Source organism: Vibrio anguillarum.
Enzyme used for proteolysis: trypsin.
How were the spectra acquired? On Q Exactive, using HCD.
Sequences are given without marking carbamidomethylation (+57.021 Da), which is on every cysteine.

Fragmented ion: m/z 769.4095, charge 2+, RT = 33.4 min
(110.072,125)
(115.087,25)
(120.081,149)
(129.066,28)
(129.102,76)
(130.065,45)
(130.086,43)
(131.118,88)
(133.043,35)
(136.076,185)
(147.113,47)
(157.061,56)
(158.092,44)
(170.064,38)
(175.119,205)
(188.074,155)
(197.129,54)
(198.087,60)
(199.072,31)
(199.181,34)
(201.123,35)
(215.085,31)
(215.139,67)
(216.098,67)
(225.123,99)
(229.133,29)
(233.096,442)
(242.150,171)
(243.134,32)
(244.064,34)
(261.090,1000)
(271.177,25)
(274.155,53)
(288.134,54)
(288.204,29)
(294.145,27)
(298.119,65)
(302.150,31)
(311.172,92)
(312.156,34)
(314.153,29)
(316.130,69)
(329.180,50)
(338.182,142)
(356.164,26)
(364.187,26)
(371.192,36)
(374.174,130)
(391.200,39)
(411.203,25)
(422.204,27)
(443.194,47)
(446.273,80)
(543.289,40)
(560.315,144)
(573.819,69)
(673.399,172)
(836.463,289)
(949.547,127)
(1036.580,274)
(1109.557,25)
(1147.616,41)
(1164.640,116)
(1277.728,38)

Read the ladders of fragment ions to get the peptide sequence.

A precursor at m/z 769.4095 with charge 2+ means a neutral mass of 1536.804 Da.

y series, reading in from the C-terminus, initial value water plus a proton (19.018):
y1 175.119: +156.101 = R
y2 288.204: +113.085 = L/I
y4 446.273: +158.069 = perhaps A + S, or G + T (order unknown)
y5 560.315: +114.042 = N
y6 673.399: +113.084 = L/I
y7 836.463: +163.064 = Y
y8 949.547: +113.084 = L/I
y9 1036.580: +87.033 = S
y10 1164.640: +128.060 = Q
y11 1277.728: +113.088 = L/I
Between the last y ion and the whole peptide (MH+): 260.08 = perhaps E + M (order unknown)

With a proton (1.007) as the starting point, the b ladder from the N-terminus reads:
b2 261.090: +260.083 = perhaps E + M (order unknown)
b3 374.174: +113.084 = L/I

So far the sequence reads [260.083]LQSLYLN[158.069]LR, with masses in place of the unread parts. I and L are not distinguished.

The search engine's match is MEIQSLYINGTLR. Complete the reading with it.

260.083: ME, 260.083 by calculation
158.069: GT, 158.069 by calculation
Calculated mass 1536.797 Da; observed 1536.804 Da.

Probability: 0.99
Fragment assignments: 136.076 [imm(Y)] | 158.092 [y(1)-17] | 175.119 [y(1)] | 197.129 [TL-18 internal] | 198.087 [QS-18 internal] | 201.123 [SL internal] | 215.139 [TL internal] | 216.098 [QS internal] | 225.123 [EI-18 internal] | 233.096 [a(2)] | 242.150 [IQ internal] | 243.134 [EI internal] | 261.090 [b(2)] | 271.177 [y(2)-17] | 288.204 [y(2)] | 311.172 [IQS-18 internal] | 329.180 [IQS internal] | 356.164 [b(3)-18] | 364.187 [SLY internal] | 371.192 [EIQ internal] | 374.174 [b(3)] | 391.200 [YIN internal] | 446.273 [y(4)] | 543.289 [y(5)-17] | 560.315 [y(5)] | 573.819 [y(10)-18(2+)] | 673.399 [y(6)] | 836.463 [y(7)] | 949.547 [y(8)] | 1036.580 [y(9)] | 1147.616 [y(10)-17] | 1164.640 [y(10)] | 1277.728 [y(11)]